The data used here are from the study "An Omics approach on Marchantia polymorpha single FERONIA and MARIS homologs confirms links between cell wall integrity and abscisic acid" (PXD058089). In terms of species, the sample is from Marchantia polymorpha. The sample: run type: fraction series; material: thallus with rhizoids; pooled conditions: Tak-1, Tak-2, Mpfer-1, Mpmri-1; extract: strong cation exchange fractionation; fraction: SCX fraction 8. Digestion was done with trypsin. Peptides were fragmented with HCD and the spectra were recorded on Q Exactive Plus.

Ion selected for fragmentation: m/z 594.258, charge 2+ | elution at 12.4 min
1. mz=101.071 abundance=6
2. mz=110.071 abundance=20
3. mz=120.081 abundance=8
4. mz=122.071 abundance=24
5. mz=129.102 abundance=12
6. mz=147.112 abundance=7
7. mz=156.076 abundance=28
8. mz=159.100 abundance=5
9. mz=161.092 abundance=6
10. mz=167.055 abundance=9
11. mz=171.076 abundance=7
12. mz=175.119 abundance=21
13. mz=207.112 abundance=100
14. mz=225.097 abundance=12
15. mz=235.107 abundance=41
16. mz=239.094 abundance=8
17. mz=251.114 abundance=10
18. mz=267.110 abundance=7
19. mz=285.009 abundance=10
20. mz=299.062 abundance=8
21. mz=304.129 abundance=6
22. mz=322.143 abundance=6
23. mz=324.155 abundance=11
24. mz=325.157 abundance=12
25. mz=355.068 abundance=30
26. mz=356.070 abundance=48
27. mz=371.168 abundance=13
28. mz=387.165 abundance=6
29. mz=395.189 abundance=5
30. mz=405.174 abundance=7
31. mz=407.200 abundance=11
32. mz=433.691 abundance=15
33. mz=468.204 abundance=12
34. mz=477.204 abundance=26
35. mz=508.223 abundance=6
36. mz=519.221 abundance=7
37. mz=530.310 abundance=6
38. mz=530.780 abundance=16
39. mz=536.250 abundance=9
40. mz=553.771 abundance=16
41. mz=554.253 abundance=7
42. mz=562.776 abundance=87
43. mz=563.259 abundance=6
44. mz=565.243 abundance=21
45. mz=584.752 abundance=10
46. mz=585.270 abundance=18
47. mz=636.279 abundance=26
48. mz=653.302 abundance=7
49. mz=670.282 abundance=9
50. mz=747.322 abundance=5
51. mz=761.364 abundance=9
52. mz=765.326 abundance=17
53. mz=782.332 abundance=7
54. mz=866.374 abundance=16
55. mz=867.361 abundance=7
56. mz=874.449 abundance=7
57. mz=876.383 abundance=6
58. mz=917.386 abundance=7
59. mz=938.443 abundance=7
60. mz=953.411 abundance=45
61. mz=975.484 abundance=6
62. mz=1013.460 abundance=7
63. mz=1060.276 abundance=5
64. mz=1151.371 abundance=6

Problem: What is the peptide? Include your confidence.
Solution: SFSTEAGHSQH
Chance of being right: 99%

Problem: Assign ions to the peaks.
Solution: 156.076: y1; 371.168: y3; 508.223: y4; 565.243: y5; 636.279: y6; 765.326: y7; 866.374: y8; 433.691: y8++; 953.411: y9; 477.204: y9++; 235.107: b2; 322.143: b3; 267.110: y2-NH3; 747.322: y7-H2O; 468.204: y9-H2O++; 304.129: b3-H2O; 405.174: b4-H2O; 207.112: a2; 225.097: HS internal; 101.071: imm(Q); 110.071: imm(H); 120.081: imm(F)